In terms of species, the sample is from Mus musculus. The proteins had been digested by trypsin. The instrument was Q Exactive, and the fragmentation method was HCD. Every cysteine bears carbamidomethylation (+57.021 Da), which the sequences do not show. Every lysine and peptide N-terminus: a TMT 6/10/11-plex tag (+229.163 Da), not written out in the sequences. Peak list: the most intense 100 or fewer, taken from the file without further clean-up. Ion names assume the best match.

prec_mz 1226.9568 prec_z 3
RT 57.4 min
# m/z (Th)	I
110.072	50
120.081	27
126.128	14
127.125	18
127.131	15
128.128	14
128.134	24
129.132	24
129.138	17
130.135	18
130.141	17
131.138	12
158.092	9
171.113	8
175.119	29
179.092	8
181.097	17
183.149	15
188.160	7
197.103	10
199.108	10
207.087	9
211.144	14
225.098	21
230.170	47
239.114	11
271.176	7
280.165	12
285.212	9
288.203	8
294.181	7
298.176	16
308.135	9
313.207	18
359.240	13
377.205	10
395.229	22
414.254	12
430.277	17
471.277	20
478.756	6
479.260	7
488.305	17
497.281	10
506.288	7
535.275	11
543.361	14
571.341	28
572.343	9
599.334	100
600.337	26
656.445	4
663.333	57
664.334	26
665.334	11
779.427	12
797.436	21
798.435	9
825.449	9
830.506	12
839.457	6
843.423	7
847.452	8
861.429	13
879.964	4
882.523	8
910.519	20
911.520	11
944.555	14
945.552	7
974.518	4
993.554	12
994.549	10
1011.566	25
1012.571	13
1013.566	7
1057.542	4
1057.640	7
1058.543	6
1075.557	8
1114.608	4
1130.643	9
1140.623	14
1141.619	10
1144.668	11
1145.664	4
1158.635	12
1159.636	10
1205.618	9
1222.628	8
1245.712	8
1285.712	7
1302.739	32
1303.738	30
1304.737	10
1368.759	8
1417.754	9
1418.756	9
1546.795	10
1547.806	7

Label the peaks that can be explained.
175.119 = y1 +R | 288.203 = y2 +L | 359.240 = y3 +A | 430.277 = y4 +A | 543.361 = y5 +L | 656.445 = y6 +I | 830.506 = y8 +SS | 944.555 = y9 +N | 1057.640 = y10 +L | 1144.668 = y11 +S | 1245.712 = y12 +T | 1302.739 = y13 +G | 1417.754 = y14 +D | 1546.795 = y15 +E | 377.205 = b1 +M(+15.99) | 535.275 = b3 +TG | 663.333 = b4 +Q | 861.429 = b6 +PT | 974.518 = b7 +I | 1075.557 = b8 +T | 1222.628 = b9 +F | 158.092 = y1-NH3 | 271.176 = y2-NH3 | 1285.712 = y13-NH3 | 414.254 = b2-CH4SO | 471.277 = b3-CH4SO | 599.334 = b4-CH4SO | 797.436 = b6-CH4SO | 843.423 = b6-H2O | 910.519 = b7-CH4SO | 1011.566 = b8-CH4SO | 1058.543 = b8-NH3 | 1158.635 = b9-CH4SO | 1205.618 = b9-NH3 | 280.165 = internal PIS-H2O | 298.176 = internal PIS | 110.072 = Imm-H | 120.081 = Imm-F | 230.170 = intact tag | 126.128 = reporter | 127.125 = reporter | 127.131 = reporter | 128.128 = reporter | 128.134 = reporter | 129.132 = reporter | 129.138 = reporter | 130.135 = reporter | 130.141 = reporter | 131.138 = reporter | 600.337 = b4-CH4SO 13C | 664.334 = b4 13C | 665.334 = b4 13C2 | 798.435 = b6-CH4SO 13C | 911.520 = b7-CH4SO 13C | 945.552 = y9 13C | 1012.571 = b8-CH4SO 13C | 1013.566 = b8-CH4SO 13C2 | 1145.664 = y11 13C | 1159.636 = b9-CH4SO 13C | 1303.738 = y13 13C | 1304.737 = y13 13C2 | 1418.756 = y14 13C | 1547.806 = y15 13C

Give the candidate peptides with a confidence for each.
M(+15.99)TGQPTITFPISHTM(+15.99)LDEDGTSLNSSILAALR
Confidence in the match: confident